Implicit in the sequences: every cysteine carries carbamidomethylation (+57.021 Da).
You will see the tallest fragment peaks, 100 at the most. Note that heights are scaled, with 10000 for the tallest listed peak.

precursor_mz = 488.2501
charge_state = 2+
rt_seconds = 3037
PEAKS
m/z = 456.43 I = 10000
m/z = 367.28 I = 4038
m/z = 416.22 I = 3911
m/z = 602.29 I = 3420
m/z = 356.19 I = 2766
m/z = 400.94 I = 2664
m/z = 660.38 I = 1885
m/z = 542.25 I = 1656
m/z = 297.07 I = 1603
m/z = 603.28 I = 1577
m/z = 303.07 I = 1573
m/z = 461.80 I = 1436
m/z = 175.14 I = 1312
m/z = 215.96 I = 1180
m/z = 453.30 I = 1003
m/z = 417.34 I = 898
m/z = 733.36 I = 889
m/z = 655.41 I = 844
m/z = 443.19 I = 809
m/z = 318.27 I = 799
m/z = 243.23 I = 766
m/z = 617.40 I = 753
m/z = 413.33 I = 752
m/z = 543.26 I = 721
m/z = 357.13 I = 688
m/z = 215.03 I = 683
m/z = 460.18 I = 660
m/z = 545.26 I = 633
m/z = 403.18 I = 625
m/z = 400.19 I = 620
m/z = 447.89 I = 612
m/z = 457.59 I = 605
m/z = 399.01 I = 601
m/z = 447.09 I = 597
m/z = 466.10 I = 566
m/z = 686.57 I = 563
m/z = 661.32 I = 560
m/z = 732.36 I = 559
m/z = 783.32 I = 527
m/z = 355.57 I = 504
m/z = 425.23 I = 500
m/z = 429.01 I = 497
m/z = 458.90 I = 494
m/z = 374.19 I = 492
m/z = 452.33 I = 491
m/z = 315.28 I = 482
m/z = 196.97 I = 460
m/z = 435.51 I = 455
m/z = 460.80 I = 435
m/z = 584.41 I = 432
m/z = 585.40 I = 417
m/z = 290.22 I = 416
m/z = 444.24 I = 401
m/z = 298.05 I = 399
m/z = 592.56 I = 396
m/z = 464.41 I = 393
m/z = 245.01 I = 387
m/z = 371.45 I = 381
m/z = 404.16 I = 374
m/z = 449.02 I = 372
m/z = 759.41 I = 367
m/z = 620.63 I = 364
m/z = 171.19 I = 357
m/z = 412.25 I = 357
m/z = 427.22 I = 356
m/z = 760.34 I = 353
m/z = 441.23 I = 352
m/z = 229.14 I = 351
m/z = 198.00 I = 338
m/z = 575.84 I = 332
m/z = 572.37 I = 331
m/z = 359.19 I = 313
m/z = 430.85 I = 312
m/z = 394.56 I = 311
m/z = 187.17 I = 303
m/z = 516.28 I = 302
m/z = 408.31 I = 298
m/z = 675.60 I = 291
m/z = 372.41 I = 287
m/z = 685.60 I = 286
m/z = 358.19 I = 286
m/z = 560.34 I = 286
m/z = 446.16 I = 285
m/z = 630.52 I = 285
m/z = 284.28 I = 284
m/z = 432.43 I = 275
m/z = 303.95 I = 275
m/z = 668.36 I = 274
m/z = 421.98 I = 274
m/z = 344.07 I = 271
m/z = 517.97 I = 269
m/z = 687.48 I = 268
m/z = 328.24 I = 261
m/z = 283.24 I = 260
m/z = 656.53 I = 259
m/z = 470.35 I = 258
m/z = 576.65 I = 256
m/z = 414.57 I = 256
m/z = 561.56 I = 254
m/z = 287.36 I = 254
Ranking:
1. ELMGELQR (confidence 0.99)
Modifications: none; Formula: C40H70N12O14S; Monoisotopic mass: 974.4855 Da; Mass error: +0.1 ppm; Intensity explained: 32%; Backbone bonds with an ion: 6 of 7; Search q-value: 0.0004; Species: Homo sapiens; Residues whose order the peaks leave open: E1-L2
What each peak is: {"y1": 175.14, "y2": 303.07, "b3-H2O": 356.19, "b3-H2O+i": 357.13, "y6(2+)": 367.28, "b3": 374.19, "y3": 416.22, "y3+i": 417.34, "b5-H2O": 542.25, "b5-H2O+i": 543.26, "y4": 545.26, "y5": 602.29, "y5+i": 603.28, "y6": 733.36, "b7-H2O": 783.32}

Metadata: This one is from Homo sapiens. The protein sample was treated with trypsin for digestion. The spectra come from LTQ Orbitrap Elite, and fragmentation was by CID. Fragment m/z values are accurate only to about 0.5.